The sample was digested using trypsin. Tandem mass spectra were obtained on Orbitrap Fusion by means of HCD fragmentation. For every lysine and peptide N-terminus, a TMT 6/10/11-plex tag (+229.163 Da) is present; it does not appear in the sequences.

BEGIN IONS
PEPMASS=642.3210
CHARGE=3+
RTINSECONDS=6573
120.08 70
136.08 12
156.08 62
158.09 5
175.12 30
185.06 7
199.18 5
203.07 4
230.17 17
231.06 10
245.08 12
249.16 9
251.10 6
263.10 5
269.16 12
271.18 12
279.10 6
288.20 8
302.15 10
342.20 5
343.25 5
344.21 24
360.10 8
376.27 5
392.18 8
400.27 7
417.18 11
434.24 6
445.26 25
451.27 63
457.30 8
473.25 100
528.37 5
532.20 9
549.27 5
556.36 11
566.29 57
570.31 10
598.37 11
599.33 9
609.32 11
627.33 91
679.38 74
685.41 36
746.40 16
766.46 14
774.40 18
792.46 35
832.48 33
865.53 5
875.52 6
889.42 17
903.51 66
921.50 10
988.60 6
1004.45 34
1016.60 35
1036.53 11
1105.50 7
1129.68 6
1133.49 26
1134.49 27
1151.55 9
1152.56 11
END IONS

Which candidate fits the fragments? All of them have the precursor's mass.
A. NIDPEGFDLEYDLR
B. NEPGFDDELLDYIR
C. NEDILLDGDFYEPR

Candidate B: NEPGFDDELLDYIR. Matched fragment ions of the b and y series: 5 for A, 17 for B and 3 for C.

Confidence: 0.99
Peak assignments: y(1) at 175.12; y(2) at 288.20; y(3) at 451.27; y(4) at 566.29; y(5) at 679.38; y(6) at 792.46; y(7) at 921.50; y(8) at 1036.53; y(9) at 1151.55; b(1) at 344.21; b(2) at 473.25; b(3) at 570.31; b(4) at 627.33; b(5) at 774.40; b(6) at 889.42; b(7) at 1004.45; b(8) at 1133.49; y(1)-NH3 at 158.09; y(2)-NH3 at 271.18; y(3)-NH3 at 434.24; y(4)-NH3 at 549.27; b(4)-H2O at 609.32; a(2) at 445.26; a(4) at 599.33; a(5) at 746.40; a(8) at 1105.50; int. DD-CO at 203.07; int. DD at 231.06; int. DE at 245.08; int. DY-CO at 251.10; int. FD at 263.10; int. DY at 279.10; int. PGF at 302.15; int. LLD at 342.20; int. DDE at 360.10; int. LDY at 392.18; int. PGFD at 417.18; int. PGFDD at 532.20; imm. F at 120.08; imm. Y at 136.08; whole tag at 230.17; b(8) isotope at 1134.49; y(9) isotope at 1152.56